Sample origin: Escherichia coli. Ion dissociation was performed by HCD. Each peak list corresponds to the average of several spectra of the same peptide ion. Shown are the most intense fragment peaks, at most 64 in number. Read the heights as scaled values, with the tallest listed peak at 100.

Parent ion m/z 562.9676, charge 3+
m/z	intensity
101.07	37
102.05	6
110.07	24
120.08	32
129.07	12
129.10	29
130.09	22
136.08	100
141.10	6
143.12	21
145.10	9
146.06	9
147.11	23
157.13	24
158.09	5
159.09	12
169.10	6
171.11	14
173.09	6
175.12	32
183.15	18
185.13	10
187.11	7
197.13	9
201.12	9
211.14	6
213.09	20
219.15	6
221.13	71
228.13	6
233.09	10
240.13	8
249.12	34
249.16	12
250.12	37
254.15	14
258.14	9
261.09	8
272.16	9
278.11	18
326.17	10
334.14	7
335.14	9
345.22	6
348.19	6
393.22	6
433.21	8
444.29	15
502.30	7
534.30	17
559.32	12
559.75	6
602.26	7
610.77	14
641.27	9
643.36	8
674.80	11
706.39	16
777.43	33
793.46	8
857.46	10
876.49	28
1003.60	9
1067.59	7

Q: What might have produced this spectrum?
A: NYGITAPIDVHLM[+15.9949]VK 0.99

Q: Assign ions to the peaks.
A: 147.11 -> y1; 393.22 -> y3; 643.36 -> y5; 857.46 -> y7; 1067.59 -> y9; 534.30 -> y9++; 278.11 -> b2; 335.14 -> b3; 129.10 -> y1-H2O; 130.09 -> y1-NH3; 793.46 -> y7-CH4SO; 1003.60 -> y9-CH4SO; 502.30 -> y9-CH4SO++; 261.09 -> b2-NH3; 250.12 -> a2; 254.15 -> GIT-H2O internal; 272.16 -> GIT internal; 326.17 -> PID internal; 110.07 -> imm. H; 136.08 -> imm. Y

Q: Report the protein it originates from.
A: Ribulose-phosphate 3-epimerase (rpe, P0AG07), residues 58 to 72.

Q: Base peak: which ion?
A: That peak, m/z 136.08, is imm. Y: the immonium ion of tyrosine.